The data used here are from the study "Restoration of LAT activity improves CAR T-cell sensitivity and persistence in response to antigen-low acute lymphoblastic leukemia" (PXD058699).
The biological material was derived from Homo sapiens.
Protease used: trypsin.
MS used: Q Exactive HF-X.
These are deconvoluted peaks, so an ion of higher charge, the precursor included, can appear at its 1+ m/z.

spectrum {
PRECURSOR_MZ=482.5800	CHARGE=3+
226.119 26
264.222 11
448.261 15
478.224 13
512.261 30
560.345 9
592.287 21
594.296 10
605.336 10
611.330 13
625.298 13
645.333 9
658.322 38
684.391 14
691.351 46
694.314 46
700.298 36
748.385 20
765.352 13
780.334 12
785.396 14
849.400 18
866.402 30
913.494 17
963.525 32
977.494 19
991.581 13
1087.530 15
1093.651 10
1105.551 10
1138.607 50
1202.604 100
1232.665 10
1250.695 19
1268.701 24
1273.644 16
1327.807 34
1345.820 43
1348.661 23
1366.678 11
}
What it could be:
1. ATAPQTQHVSPM(ox)R(+6) (high, 99%)
Elemental formula: C53[13C]6H98N20O20S
Calculated mass: 1444.7188 Da
Precursor error: -0.5 ppm
Bond coverage: 7 of 12
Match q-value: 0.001
From protein: Elongation factor 1-delta (EEF1D, P29692)
Position in protein: 124-136
Measured neutral mass: 1444.718 Da
Residues the ladder does not order: A1-T2, T6-Q7, S10-R13
Matched peaks: y10 1202.604, y10-CH4SO 1138.607, PQTQHV internal 691.351, y4 512.261, b3-H2O 226.119, PQTQH internal 592.287, y6 748.385, y8 977.494, y8-CH4SO 913.494, y11 1273.644, y4-CH4SO 448.261, y6-CH4SO 684.391, y5 611.330, y5-NH3 594.296, y9 1105.551